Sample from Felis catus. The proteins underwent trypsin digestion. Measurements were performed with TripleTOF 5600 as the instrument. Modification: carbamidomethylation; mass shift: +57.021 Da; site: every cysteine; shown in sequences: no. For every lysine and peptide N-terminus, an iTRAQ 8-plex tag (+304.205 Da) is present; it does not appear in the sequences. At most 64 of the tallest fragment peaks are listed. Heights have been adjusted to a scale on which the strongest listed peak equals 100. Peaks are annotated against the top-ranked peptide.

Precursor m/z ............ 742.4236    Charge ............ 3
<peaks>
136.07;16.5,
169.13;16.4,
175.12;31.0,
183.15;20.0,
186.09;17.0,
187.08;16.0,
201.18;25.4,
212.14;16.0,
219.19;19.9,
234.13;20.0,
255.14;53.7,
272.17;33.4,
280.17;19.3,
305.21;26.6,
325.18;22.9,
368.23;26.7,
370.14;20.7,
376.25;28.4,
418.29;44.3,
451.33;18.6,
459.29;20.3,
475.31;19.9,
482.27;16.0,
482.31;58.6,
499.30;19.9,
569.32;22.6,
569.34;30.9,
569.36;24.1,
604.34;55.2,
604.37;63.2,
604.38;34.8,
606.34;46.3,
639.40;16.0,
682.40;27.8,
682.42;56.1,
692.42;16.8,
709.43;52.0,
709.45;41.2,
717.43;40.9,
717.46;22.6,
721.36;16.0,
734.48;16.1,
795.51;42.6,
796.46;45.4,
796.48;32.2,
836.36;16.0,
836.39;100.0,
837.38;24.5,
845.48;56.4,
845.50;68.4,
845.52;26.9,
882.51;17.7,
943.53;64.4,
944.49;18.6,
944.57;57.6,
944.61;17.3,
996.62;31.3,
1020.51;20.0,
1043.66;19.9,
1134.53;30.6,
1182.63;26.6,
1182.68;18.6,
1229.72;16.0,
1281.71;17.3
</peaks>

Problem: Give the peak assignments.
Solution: 175.12 y1 +R | 272.17 y2 +P | 482.31 y4 +PL | 569.34 y5 +S | 682.42 y6 +L | 795.51 y7 +L | 1182.63 y11 | 1281.71 y12 +V | 418.29 b1 +L | 604.37 b3 +GE | 717.43 b4 +L | 845.50 b5 +Q | 944.57 b6 +V | 255.14 y2-NH3 | 368.23 y3-NH3 | 305.21 whole tag

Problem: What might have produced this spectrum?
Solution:
* LGELQVVDANSLLSPLPR	high, 99%

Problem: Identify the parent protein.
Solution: mannosyl-glycoprotein endo-beta-N-acetylglucosaminidase (ENGASE, A0ABI7YS09), residues 588 to 605.

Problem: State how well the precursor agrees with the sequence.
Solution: m/z calculated: 742.4317. Resulting error: -11.0 ppm.